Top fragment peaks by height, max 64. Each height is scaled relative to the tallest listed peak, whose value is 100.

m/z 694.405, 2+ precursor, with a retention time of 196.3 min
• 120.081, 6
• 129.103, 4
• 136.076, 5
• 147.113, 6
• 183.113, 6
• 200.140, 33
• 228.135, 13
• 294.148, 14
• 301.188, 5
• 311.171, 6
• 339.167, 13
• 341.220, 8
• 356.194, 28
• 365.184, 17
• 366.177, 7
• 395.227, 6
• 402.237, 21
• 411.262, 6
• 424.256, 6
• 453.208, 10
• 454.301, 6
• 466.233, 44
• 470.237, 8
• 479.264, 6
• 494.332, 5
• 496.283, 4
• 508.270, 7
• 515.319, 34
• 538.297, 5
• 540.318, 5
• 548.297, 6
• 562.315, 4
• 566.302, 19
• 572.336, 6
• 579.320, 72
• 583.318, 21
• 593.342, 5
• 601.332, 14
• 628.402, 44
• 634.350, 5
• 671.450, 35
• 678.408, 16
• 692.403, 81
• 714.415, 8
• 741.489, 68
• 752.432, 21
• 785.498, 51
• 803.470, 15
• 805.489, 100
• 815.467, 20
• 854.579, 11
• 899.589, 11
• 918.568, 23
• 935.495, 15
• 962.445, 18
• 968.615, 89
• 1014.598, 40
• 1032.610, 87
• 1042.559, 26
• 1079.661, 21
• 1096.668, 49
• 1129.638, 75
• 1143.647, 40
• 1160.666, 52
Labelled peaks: y(1)-H2O (129.10), y(1) (147.11), a(2) (200.14), b(2) (228.14), y(2) (294.15), y(3)-CH4SO (301.19), b(3)-NH3 (339.17), internal NLL (341.22), b(3) (356.19), y(3) (365.18), y(4)-CH4SO (402.24), b(4)-NH3 (453.21), internal NLLI (454.30), y(4) (466.23), b(4) (470.24), y(5)-CH4SO (515.32), b(5)-NH3 (566.30), y(10)-NH3++ (572.34), y(5) (579.32), b(5) (583.32), y(6)-CH4SO (628.40), y(6) (692.40), y(7)-CH4SO (741.49), y(7) (805.49), y(8) (918.57), y(9)-CH4SO (968.62), y(9)-H2O (1014.60), y(9) (1032.61), y(10)-CH4SO (1096.67), y(10)-NH3 (1143.65), y(10) (1160.67)
ID: NLQNLLILTAM[+15.9949]K
Conf.: near certain, 99%
Chemical formula: C61H110N16O18S | Theoretical neutral mass: 1386.7905 Da | Bonds covered: 10 of 11 | Source protein: Clathrin heavy chain (BN1205_084360, B9PTE8) | Position in protein: 1055-1066 | Measured neutral mass: 1386.795 Da

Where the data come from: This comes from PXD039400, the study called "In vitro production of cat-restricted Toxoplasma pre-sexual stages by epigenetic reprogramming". Species in the dataset: Homo sapiens and Toxoplasma gondii RH. Recorded for this sample: strain: RH AP2XII-1 mAID / AP2XI-2 mAID; material: infected human foreskin fibroblast cells; genotype: AP2XII-1 and AP2XI-2 conditional double knockdown (auxin-inducible degron); treatment: indole-3-acetic acid (AP2 depletion); time: 48 h; medium: DMEM with 10% fetal bovine serum. For digestion, trypsin was used. The spectra were recorded on Q Exactive HF.